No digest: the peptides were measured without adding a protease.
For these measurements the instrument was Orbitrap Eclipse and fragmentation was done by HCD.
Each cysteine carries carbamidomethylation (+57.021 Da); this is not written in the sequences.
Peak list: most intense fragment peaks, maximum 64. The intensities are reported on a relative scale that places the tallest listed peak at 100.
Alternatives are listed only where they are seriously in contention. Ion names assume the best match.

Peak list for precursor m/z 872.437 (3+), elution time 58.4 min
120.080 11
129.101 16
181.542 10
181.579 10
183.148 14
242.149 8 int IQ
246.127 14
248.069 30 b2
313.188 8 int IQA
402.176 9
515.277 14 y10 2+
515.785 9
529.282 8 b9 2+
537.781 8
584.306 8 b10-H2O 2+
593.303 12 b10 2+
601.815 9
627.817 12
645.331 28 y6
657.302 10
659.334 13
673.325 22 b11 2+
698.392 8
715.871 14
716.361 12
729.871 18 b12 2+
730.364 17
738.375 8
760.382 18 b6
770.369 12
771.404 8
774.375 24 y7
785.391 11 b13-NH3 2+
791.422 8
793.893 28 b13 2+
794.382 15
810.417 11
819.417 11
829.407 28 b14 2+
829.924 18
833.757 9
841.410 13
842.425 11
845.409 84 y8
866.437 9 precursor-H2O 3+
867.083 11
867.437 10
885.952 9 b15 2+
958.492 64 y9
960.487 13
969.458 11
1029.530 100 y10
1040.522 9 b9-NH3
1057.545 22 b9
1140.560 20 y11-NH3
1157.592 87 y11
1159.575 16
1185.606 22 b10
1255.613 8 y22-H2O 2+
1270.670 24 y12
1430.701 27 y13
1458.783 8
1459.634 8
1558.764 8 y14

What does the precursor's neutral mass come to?
Evaluating 3 × (m/z − 1.00728) gives 2614.289 Da.

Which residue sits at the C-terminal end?
V (valine).

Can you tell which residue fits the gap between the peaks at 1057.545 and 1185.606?
gap=128.061; residue=glutamine (Q); residue mass=128.059

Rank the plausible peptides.
SCIKRDSPIQCIQAIAENRADAV
Chance of being right: 0.99

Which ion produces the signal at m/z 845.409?
m/z 845.409, ion y8, the last 8 residues (AENRADAV), charge 1+.

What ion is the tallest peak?
Identity of m/z 1029.530: y10 - the last 10 residues (AIAENRADAV), charge 1+.